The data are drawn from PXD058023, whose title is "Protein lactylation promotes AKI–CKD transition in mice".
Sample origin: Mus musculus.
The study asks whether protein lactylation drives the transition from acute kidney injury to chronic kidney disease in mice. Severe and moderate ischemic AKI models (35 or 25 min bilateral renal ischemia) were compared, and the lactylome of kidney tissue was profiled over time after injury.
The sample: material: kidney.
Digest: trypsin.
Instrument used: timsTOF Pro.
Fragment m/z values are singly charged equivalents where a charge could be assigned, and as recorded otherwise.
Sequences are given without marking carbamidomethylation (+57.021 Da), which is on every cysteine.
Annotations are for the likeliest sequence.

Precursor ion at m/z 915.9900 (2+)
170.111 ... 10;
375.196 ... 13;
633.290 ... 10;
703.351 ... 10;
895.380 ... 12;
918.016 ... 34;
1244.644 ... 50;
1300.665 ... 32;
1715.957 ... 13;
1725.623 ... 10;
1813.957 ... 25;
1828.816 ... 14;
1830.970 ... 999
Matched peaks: 1715.96: y14, 633.29: b5-H2O, 1830.97: parent
Leading candidate: DSK(+86.04)AYFHLLNQIAPK
Assignment confidence: 0.20
Other candidates: DSKAYFHLLNQIAPK(+86.04) (0.20)
Localization is not certain.
Neutral mass: 1829.965 Da